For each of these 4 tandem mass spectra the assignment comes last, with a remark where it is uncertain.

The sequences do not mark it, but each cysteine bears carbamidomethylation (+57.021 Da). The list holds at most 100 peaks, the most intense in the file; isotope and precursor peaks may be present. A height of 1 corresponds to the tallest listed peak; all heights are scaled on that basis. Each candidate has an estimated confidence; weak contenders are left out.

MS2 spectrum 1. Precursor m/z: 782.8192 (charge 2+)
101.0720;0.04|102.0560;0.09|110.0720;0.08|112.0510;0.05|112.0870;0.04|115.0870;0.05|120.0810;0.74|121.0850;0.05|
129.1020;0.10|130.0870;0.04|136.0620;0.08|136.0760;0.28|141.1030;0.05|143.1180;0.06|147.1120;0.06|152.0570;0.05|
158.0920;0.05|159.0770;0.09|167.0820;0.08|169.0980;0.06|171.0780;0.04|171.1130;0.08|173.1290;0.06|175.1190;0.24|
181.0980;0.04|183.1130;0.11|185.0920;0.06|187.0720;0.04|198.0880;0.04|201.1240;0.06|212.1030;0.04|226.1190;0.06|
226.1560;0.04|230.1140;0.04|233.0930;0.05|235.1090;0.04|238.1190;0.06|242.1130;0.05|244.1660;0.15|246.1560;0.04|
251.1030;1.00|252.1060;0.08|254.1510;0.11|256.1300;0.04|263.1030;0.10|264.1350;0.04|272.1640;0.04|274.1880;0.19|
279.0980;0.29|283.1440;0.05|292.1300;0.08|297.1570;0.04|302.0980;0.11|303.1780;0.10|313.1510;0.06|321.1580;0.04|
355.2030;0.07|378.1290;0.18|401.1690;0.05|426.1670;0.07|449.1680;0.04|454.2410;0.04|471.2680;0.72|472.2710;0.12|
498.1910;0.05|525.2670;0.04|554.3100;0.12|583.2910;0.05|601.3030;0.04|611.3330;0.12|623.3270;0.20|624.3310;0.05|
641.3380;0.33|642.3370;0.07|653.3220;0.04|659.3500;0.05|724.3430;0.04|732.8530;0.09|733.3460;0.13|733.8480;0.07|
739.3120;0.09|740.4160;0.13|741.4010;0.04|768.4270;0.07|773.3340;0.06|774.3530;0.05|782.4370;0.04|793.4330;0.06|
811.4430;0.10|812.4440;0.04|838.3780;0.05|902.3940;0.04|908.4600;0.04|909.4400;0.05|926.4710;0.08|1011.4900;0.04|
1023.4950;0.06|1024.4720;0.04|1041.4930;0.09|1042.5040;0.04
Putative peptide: DYFDDAVST(ph)PAGAR (90%); or DYFDDAVS(ph)TPAGAR (10%)
Localization is not certain.
Interpreted peaks, taking the likeliest candidate: {"251.1030": "a2", "120.0810": "F immonium", "471.2680": "y5", "641.3380": "y7-H3PO4", "279.0980": "b2", "136.0760": "Y immonium", "175.1190": "y1", "378.1290": "int. FDD", "472.2710": "y5+i", "554.3100": "y6-H3PO4", "302.0980": "int. DDA", "303.1780": "y3", "811.4430": "y9-H3PO4", "263.1030": "int. FD", "1041.4930": "y11-H3PO4", "739.3120": "y7", "159.0770": "int. DA-CO", "252.1060": "a2+i", "926.4710": "y10-H3PO4", "171.1130": "int. AV", "426.1670": "b3", "642.3370": "y7-H3PO4+i", "169.0980": "int. PA", "143.1180": "int. AV-CO", "226.1190": "int. PAG", "121.0850": "F immonium+i", "401.1690": "int. DDAV", "838.3780": "y8", "158.0920": "y1-NH3", "141.1030": "int. PA-CO", "449.1680": "int. FDDA", "112.0870": "R-NH3 immonium", "187.0720": "int. DA", "246.1560": "y2", "297.1570": "int. PAGA", "454.2410": "y5-NH3", "235.1090": "int. FD-CO", "812.4440": "y9-H3PO4+i", "1042.5040": "y11-H3PO4+i"}

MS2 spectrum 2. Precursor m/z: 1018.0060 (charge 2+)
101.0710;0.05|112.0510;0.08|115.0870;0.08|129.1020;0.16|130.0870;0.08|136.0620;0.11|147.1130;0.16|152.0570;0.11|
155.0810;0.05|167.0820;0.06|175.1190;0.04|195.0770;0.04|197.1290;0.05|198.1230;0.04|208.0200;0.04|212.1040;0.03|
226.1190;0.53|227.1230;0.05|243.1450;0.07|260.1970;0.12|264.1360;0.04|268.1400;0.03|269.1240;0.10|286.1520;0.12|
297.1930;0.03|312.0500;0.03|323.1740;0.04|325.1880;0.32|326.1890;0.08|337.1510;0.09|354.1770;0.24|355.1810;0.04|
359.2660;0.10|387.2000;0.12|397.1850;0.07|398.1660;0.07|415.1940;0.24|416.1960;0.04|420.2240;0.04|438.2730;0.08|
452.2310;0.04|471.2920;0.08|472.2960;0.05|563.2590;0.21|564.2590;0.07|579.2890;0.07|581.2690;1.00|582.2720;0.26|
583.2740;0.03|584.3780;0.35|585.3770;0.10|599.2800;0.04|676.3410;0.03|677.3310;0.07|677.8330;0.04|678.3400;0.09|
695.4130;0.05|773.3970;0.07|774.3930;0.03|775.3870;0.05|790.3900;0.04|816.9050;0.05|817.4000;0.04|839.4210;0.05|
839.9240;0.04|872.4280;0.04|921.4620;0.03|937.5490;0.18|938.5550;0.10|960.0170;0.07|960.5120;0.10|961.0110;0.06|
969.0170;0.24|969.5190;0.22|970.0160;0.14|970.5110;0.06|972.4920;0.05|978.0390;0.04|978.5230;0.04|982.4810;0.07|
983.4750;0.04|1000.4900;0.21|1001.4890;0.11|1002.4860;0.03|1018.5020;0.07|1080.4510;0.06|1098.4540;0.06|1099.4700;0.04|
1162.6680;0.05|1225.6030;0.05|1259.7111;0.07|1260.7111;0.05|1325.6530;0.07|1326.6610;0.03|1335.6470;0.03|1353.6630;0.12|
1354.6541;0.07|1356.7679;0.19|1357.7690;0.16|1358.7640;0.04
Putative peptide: EREPS(ph)PPPQPQQPQVIK (99%)
Interpreted peaks: {"581.2690": "b5-H3PO4", "226.1190": "int. PQ", "584.3780": "y5", "325.1880": "int. PQV", "582.2720": "b5-H3PO4+i", "969.0170": "precursor-H3PO4²⁺", "415.1940": "b3", "354.1770": "int. QPQ", "969.5190": "precursor-H3PO4²⁺+i", "1000.4900": "b9-H3PO4", "1356.7679": "y12", "937.5490": "y8", "1357.7690": "y12+i", "147.1130": "y1", "129.1020": "y1-H2O", "970.0160": "precursor-H3PO4²⁺+2i", "1353.6630": "b12-H3PO4", "387.2000": "a3", "286.1520": "b2", "260.1970": "y2", "1001.4890": "b9-H3PO4+i", "359.2660": "y3", "938.5550": "y8+i", "269.1240": "b2-NH3", "585.3770": "y5+i", "438.2730": "int. PQVI", "130.0870": "y1-NH3", "326.1890": "int. PQV+i", "398.1660": "b3-NH3", "397.1850": "b3-H2O", "579.2890": "int. PQPQQ", "677.3310": "b12-H3PO4²⁺", "1259.7111": "y11", "1098.4540": "b9", "1080.4510": "b9-H2O", "970.5110": "precursor-H3PO4²⁺+3i", "839.4210": "b15-H3PO4²⁺", "1260.7111": "y11+i", "101.0710": "Q immonium", "1162.6680": "y10", "227.1230": "int. PQ+i", "695.4130": "y6-NH3", "1225.6030": "b11-H3PO4", "420.2240": "int. PPPQ", "198.1230": "int. PQ-CO", "1358.7640": "y12+2i", "416.1960": "b3+i", "872.4280": "b8-H3PO4", "839.9240": "b15-H3PO4²⁺+i", "677.8330": "b12-H3PO4²⁺+i", "323.1740": "int. PPQ", "355.1810": "int. QPQ+i", "676.3410": "int. PPQPQQ", "583.2740": "b5-H3PO4+2i", "1002.4860": "b9-H3PO4+2i", "268.1400": "b2-H2O"}

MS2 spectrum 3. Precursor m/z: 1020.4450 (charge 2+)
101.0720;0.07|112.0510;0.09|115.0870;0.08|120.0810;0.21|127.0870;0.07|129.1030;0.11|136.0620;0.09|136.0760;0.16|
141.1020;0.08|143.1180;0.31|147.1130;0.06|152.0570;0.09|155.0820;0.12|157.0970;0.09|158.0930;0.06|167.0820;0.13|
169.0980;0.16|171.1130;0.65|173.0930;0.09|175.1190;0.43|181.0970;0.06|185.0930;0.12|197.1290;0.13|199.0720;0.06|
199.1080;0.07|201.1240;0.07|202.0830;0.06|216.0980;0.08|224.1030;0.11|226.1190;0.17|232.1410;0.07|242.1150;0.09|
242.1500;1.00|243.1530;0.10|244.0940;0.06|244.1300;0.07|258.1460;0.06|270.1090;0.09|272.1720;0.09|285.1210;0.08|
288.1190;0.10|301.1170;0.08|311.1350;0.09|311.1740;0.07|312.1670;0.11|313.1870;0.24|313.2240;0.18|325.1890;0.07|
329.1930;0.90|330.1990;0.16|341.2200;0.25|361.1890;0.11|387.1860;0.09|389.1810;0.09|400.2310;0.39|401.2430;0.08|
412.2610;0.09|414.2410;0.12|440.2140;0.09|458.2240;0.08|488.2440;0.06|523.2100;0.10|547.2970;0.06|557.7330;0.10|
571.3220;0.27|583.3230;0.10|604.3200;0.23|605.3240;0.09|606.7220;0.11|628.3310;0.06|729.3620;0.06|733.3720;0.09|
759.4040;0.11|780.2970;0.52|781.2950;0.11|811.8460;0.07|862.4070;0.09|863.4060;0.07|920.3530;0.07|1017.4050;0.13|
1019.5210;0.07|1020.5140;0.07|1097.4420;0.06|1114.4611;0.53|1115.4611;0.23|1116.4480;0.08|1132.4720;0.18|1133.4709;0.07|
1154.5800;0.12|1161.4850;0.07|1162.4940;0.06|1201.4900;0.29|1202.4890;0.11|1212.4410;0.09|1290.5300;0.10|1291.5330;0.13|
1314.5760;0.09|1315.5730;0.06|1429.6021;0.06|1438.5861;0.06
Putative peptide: AVAVATDISPPAS(ph)PCGMCR (99%)
Interpreted peaks: {"242.1500": "b3", "171.1130": "b2", "1114.4611": "y10-H3PO4", "780.2970": "y6", "175.1190": "y1", "143.1180": "a2", "1201.4900": "y11-H3PO4", "341.2200": "b4", "1115.4611": "y10-H3PO4+i", "313.2240": "a4", "1017.4050": "y9-H3PO4", "606.7220": "y10²⁺", "1202.4890": "y11-H3PO4+i", "781.2950": "y6+i", "557.7330": "y10-H3PO4²⁺", "288.1190": "int. ATD", "243.1530": "b3+i", "523.2100": "y4", "1212.4410": "y10", "387.1860": "int. VATD", "1314.5760": "y12-H3PO4", "270.1090": "int. ATD-H2O", "920.3530": "y8-H3PO4", "158.0930": "y1-NH3", "1429.6021": "y13-H3PO4", "1315.5730": "y12-H3PO4+i", "628.3310": "b7"}

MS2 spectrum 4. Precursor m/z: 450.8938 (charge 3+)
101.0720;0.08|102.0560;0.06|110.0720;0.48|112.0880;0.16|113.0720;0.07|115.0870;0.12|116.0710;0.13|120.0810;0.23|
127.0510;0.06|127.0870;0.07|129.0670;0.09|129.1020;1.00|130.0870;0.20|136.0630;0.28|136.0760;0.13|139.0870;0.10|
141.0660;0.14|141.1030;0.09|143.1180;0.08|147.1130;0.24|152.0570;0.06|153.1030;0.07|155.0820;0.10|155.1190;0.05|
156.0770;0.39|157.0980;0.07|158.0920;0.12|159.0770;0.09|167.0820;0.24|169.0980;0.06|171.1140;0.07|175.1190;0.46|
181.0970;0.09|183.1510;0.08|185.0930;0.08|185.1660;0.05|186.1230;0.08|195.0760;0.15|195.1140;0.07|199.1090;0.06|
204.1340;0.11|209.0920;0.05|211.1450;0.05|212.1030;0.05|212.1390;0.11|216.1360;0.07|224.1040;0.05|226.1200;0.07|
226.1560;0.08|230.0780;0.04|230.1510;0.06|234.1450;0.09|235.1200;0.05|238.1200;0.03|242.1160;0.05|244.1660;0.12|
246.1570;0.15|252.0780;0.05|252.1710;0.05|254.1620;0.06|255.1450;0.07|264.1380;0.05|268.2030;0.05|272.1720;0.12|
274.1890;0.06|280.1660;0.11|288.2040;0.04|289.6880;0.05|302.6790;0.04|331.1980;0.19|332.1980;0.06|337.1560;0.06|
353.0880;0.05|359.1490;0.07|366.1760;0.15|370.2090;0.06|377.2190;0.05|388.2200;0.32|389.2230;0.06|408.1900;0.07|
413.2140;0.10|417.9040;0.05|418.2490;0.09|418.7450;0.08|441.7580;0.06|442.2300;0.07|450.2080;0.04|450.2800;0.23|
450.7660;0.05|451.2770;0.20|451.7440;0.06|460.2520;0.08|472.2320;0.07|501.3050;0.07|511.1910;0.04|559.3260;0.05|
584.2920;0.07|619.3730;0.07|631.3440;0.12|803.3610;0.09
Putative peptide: KSS(ph)QPAVLEPSK (70%); or KS(ph)SQPAVLEPSK (20%)
Localization is not certain.
Interpreted peaks, taking the likeliest candidate: {"129.1020": "y1-H2O", "147.1130": "y1", "130.0870": "y1-NH3", "331.1980": "y3", "413.2140": "b4-H3PO4", "234.1450": "y2", "101.0720": "Q immonium", "216.1360": "b2", "442.2300": "y4-H2O", "157.0980": "y3-H2O²⁺", "199.1090": "b2-NH3", "102.0560": "E immonium", "332.1980": "y3+i", "511.1910": "b4"}

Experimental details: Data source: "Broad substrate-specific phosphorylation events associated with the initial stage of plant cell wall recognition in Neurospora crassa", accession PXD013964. The biological material was derived from Neurospora crassa. Digestion was done with trypsin. Analysis was carried out on Q Exactive.